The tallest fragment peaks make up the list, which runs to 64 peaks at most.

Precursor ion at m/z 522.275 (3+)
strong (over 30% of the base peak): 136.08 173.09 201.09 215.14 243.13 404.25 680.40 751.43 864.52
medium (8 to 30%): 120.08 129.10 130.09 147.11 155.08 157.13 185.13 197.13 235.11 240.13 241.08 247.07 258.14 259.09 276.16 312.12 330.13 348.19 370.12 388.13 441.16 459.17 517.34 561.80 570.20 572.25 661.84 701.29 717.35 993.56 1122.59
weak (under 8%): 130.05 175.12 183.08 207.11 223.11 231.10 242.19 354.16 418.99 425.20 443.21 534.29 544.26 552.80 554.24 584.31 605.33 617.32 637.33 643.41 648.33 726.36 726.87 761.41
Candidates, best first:
1. LEAEEEIAYIKEK - almost certain
Modifications: none
Intensity explained: 85%
Bond coverage: 11 of 12
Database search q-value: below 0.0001
Protein match: Methionine--tRNA ligase (metG, A0ABM5M3D2)
Location: 523-535
Protein's organism: Bacillus atrophaeus
Order not shown by the fragments: A3-E4
Marked peaks:
m/z 129.10: y1-H2O
m/z 130.09: y1-NH3
m/z 136.08: Y immonium
m/z 147.11: y1
m/z 157.13: int IA-CO
m/z 173.09: int EA-CO
m/z 183.08: int EA-H2O
m/z 185.13: int IA
m/z 201.09: int EA
m/z 207.11: int AY-CO
m/z 215.14: a2
m/z 231.10: int EE-CO
m/z 235.11: int AY
m/z 241.08: int EE-H2O
m/z 242.19: int IK
m/z 243.13: b2
m/z 258.14: y2-H2O
m/z 259.09: int EE
m/z 276.16: y2
m/z 312.12: int EAE-H2O
m/z 330.13: int EAE
m/z 348.19: int IAY
m/z 370.12: int EEE-H2O
m/z 388.13: int EEE
m/z 404.25: y3
m/z 425.20: b4-H2O
m/z 443.21: b4
m/z 459.17: int EAEE
m/z 517.34: y4
m/z 534.29: int YIKE
m/z 544.26: a5
m/z 552.80: y9-H2O^2
m/z 554.24: b5-H2O
m/z 561.80: y9^2
m/z 572.25: b5
m/z 617.32: y10-H2O^2
m/z 661.84: y11^2
m/z 680.40: y5
m/z 701.29: b6
m/z 717.35: y12-H2O^2
m/z 726.36: y12^2
m/z 751.43: y6
m/z 864.52: y7
m/z 993.56: y8
m/z 1122.59: y9

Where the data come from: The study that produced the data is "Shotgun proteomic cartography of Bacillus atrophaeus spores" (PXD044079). Species of origin: Bacillus atrophaeus ATCC 9372. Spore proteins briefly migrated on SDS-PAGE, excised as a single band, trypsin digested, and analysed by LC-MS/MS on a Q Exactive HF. The proteins were cleaved with trypsin. The instrument in this experiment was Q Exactive HF.